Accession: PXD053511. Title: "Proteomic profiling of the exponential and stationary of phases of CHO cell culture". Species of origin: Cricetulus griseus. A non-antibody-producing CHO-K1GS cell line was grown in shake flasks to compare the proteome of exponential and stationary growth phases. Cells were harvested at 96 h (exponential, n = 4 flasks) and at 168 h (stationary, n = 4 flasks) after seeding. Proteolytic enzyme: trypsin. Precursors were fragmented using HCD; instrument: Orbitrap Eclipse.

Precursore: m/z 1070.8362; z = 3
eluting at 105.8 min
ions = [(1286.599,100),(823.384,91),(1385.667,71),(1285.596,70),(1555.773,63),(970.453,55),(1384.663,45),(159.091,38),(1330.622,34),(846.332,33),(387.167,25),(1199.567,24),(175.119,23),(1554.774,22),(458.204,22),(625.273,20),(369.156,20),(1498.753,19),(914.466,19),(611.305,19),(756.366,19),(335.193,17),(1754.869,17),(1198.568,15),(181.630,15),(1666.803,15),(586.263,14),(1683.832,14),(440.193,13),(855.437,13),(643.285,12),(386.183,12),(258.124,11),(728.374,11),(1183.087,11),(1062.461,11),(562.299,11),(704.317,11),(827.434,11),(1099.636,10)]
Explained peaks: y3 at 335.193; y7 at 827.434; y8 at 914.466; y12 at 1330.622; y23++ at 1183.087; b7 at 846.332
Assignment: FGYSEFDPPGPNVATTTVSDDVSMTFITSK
How sure: low
Another precursor seems to contribute: EAWAQGLVSEVFPDSTFEK, charge 2, m/z 1070.52; its peaks: b3 at 387.167; b4 at 458.204; b5 at 586.263; y5 at 611.305; b6 at 643.285; b7 at 756.366; y7 at 823.384; b8 at 855.437; y8 at 970.453; y10 at 1198.568; y11 at 1285.596; y12 at 1384.663; y14 at 1554.774